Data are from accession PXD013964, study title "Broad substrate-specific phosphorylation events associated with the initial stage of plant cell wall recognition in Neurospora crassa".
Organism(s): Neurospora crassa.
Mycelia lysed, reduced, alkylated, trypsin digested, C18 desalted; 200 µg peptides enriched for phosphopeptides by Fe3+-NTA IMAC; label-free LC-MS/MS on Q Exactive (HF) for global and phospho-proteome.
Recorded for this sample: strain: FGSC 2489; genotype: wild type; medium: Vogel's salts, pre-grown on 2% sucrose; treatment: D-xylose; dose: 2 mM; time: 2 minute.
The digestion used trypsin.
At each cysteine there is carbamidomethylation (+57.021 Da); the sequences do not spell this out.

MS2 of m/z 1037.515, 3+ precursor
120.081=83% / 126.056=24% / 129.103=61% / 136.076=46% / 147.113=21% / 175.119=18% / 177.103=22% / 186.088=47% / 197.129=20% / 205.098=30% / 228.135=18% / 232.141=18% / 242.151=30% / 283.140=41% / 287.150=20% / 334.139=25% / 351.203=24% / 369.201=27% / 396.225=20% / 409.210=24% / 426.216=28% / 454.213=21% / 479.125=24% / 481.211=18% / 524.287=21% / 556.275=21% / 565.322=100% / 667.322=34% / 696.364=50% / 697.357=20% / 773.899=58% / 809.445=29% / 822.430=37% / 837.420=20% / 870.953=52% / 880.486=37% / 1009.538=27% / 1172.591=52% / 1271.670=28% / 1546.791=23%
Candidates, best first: {"QWGVNVQCLSGSPANLQVYQ(deam)AIMPVHGR": "fairly high"}
Theoretical neutral mass: 3109.5226 Da
Bonds covered: 9 of 27
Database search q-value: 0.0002
From protein: Serine hydroxymethyltransferase, cytosolic (for, P34898)
Measured neutral mass: 3109.523 Da
Peak identities: 565.322 is y5, 1172.591 is y10, 696.364 is y6, 136.076 is imm Y, 283.140 is internal PAN, 880.486 is y8, 667.322 is b6-NH3, 809.445 is y7, 1271.670 is y11, 369.201 is y3, 454.213 is b4-NH3, 524.287 is internal PANLQ, 287.150 is a2, 396.225 is internal PANL, 175.119 is y1, 232.141 is y2